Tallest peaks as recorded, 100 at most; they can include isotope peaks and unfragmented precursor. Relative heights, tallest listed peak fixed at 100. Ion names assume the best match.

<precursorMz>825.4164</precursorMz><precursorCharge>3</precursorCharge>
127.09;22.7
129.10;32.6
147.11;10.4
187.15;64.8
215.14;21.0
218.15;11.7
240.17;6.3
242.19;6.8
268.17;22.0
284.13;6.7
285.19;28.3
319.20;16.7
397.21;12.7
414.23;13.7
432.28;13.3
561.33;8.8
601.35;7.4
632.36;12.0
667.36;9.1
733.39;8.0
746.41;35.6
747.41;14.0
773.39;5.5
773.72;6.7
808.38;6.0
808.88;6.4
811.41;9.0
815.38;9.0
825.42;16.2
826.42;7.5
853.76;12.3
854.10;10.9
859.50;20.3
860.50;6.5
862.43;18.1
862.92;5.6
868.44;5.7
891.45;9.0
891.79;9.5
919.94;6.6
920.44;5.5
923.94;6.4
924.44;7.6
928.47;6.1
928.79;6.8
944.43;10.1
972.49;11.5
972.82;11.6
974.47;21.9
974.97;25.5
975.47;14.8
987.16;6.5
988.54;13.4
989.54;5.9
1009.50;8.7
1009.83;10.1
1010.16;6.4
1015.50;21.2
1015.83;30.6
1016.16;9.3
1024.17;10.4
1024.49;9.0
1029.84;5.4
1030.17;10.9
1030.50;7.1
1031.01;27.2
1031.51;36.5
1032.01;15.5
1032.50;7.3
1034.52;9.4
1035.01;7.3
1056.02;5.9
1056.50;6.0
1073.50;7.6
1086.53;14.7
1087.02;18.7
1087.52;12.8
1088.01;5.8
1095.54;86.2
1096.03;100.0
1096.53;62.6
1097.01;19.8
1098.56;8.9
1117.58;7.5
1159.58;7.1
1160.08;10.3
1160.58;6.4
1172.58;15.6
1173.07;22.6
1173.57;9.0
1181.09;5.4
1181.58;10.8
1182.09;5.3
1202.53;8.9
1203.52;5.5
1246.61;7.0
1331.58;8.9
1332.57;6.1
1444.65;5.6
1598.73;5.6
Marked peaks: y1 +K = 147.11, y2 +A = 218.15, y3 +T = 319.20, y4 +L = 432.28, y5 +E = 561.33, y6 +A = 632.36, y7 +N = 746.41, y8 +L = 859.50, y9 +E = 988.54, y10 +E = 1117.58, y11 +E = 1246.61, y16 2+ = 923.94, y17 2+ +T = 974.47, y18 2+ +L = 1031.01, y19 2+ +E = 1095.54, y20 2+ +K[+43.0058] = 1181.09, b2 +IK[+43.0058] = 285.19, b3 +E = 414.23, b13 2+ = 808.38, y1-H2O = 129.10, y19-H2O 2+ = 1086.53, y19-NH3 2+ = 1087.02, y20-NH3 2+ = 1172.58, b2-NH3 = 268.17, b3-NH3 = 397.21, b13-NH3 = 1598.73, parent 3+ = 825.42, LT-CO internal = 187.15, LT internal = 215.14, y7 isotope = 747.41, b13 2+ isotope = 808.88, y8 isotope = 860.50, y16 2+ isotope = 924.44, y17 2+ isotope = 974.97, y17 2+ 2nd isotope = 975.47, y9 isotope = 989.54, y18 2+ isotope = 1031.51, y18 2+ 2nd isotope = 1032.01, y18 2+ 3rd isotope = 1032.50, y19-NH3 2+ isotope = 1087.52, y19-NH3 2+ 2nd isotope = 1088.01, y19 2+ isotope = 1096.03, y19 2+ 2nd isotope = 1096.53, y20-NH3 2+ isotope = 1173.07, y20-NH3 2+ 2nd isotope = 1173.57
Ranking:
1. IK[+43.0058]ELTERAEDEEELNAELTAK | 85%
2. [+43.0058]-IKELTERAEDEEELNAELTAK | 5%
These differ only in where the modification sits.
Chemical formula: C103H172N28O42
Protein's organism: Pogona vitticeps
Observed mass: 2473.227 Da
Order not fixed by the main ion series: E6-D10

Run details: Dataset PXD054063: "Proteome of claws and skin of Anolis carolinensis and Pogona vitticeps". The study covers Anolis carolinensis and Pogona vitticeps. Sample details: material: back skin. The peptides come from proteins digested with trypsin. The instrument was Orbitrap Exploris 480, and the fragmentation method was HCD.